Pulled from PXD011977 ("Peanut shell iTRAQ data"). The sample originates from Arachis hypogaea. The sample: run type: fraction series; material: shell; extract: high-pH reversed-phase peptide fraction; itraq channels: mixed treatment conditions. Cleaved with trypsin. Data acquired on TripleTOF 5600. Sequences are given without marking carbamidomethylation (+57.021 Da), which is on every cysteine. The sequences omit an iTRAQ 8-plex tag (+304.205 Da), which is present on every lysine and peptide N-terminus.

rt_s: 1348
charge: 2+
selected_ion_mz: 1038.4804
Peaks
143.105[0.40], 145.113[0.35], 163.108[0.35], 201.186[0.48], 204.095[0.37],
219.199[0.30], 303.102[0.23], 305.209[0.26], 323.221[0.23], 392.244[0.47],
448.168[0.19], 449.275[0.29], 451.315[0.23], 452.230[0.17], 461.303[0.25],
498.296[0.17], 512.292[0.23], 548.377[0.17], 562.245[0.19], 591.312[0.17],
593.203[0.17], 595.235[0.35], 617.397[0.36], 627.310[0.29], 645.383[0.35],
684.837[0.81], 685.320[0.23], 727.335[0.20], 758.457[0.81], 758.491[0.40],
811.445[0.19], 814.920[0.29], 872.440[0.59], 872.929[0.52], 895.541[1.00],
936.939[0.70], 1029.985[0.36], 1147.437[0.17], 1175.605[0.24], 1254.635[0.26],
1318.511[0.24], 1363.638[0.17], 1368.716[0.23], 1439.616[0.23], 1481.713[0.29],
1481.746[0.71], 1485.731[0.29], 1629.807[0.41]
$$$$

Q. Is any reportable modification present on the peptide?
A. No, none.

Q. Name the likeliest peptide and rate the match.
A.
* SGPVLHQDDDIFDEGQ	almost certain

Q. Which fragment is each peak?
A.
y2	204.095
whole tag	305.209
b1	392.244
y4	448.168
b2	449.275
y5	595.235
a4	617.397
b9 2+	627.310
b4	645.383
b10 2+	684.837
b5	758.457
b12 2+	814.920
b13 2+	872.440
b13 2+ isotope	872.929
b6	895.541
b14 2+	936.939
precursor-NH3 2+	1029.985
y11	1318.511
b10	1368.716
b11	1481.746

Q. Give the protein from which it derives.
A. Uncharacterized protein (Ahy_B03g066267, A0A445A3N5), residues 404 to 419.

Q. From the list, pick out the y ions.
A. y2, y4, y5 and y11.

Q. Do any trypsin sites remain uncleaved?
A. None.

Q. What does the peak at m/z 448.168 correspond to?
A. m/z: 448.168 | Ion: y4 | Description: the last 4 residues (DEGQ), charge 1+